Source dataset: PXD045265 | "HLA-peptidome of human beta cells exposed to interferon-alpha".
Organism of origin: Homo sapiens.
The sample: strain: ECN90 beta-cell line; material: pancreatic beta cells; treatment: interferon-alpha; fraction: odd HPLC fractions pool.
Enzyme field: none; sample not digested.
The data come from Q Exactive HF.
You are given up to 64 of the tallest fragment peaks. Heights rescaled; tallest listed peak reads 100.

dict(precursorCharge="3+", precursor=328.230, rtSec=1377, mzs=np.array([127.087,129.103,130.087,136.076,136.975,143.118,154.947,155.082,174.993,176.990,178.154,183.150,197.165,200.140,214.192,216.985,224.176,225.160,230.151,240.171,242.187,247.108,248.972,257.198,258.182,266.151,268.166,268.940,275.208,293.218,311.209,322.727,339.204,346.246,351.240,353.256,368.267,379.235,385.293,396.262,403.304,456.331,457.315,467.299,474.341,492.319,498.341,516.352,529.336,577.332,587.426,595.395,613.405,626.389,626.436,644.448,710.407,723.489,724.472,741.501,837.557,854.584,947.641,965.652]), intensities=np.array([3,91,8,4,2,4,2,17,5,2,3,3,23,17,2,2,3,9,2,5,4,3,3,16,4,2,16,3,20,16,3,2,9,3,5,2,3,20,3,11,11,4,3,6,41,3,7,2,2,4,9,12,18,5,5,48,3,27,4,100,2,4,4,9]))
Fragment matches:
  275.208 y2 +KK
  403.304 y3 +K
  474.341 y4 +A
  587.426 y5 +I
  644.448 y6 +G
  322.727 y6++
  741.501 y7 +P
  854.584 y8 +L
  242.187 b2 +KL
  396.262 b4 +PG
  129.103 y1-H2O
  130.087 y1-NH3
  257.198 y2-H2O
  258.182 y2-NH3
  385.293 y3-H2O
  456.331 y4-H2O
  457.315 y4-NH3
  724.472 y7-NH3
  837.557 y8-NH3
  224.176 b2-H2O
  225.160 b2-NH3
  379.235 b4-NH3
  492.319 b5-NH3
  214.192 a2
  368.267 a4
  127.087 int PG-CO
  155.082 int PG
  200.140 int AK
  268.166 int LPG
  339.204 int PGIA
  467.299 int PGIAK
  595.395 int PGIAKK
Rank 1: KLPGIAKKK (99%)
Mods: none
Elemental formula: C46H87N13O10
Calculated mass: 981.6699 Da
Intensity explained: 73%
Backbone bonds with an ion: 7 of 8
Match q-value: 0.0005
Measured neutral mass: 981.668 Da